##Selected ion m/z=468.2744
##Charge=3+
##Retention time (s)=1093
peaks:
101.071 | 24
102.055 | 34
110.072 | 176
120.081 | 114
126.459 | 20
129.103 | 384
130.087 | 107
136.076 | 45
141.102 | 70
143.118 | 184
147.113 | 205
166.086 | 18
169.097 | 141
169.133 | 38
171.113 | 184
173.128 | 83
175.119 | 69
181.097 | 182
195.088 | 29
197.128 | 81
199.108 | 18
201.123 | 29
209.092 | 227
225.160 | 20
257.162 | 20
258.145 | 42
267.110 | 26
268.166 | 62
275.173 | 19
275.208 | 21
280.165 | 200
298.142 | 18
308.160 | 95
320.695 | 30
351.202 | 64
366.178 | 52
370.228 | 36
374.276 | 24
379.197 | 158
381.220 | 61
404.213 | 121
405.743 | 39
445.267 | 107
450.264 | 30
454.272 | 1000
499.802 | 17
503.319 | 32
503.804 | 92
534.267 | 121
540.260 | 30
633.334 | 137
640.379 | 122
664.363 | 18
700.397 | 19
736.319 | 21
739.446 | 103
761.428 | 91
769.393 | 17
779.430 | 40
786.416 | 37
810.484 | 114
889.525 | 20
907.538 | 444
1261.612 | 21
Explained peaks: 454.272 (y8^2+), 907.538 (y8), 129.103 (y1-H2O), 209.092 (b2-H2O), 147.113 (y1), 143.118 (int(VA-CO)), 171.113 (int(VA)), 110.072 (immonium H), 379.197 (b4-H2O), 169.097 (int(PA)), 633.334 (int(PAVHEV)), 640.379 (y5), 534.267 (int(PAVHE)), 810.484 (y7), 130.087 (y1-NH3), 445.267 (y8-H2O^2+), 739.446 (y6), 308.160 (b3-H2O), 503.804 (y9^2+), 197.128 (int(PV)), 141.102 (int(PA-CO)), 268.166 (int(PVA)), 366.178 (int(VHE)), 405.743 (y7^2+), 169.133 (int(PV-CO)), 370.228 (y6^2+), 102.055 (a1), 503.319 (y4), 320.695 (y5^2+), 267.110 (int(HE)), 374.276 (y3), 275.208 (y2), 889.525 (y8-H2O), 199.108 (a2), 664.363 (b7)
Peptide matches:
  EPVAVPAVHEVKK: near certain
PTMs: none; Molecular formula: C64H107N17O18; Theoretical neutral mass: 1401.7980 Da; Precursor error: +2.4 ppm; Matched intensity: 76%; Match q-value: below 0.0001; Protein: Uncharacterized protein (SMACR_03483, A0A8S8ZQJ9); Location: 307-319; Organism: Sordaria macrospora; Residues whose order the peaks leave open: E1-A4

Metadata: The analysed material came from Sordaria macrospora. Conditions of this sample: strain: R19027 (wild type); genotype: wild type; genome: PRJNA391581; material: mycelium; time: 7 days; medium: BMM liquid medium; method: trypsin digestion, pH 8. Digest: trypsin.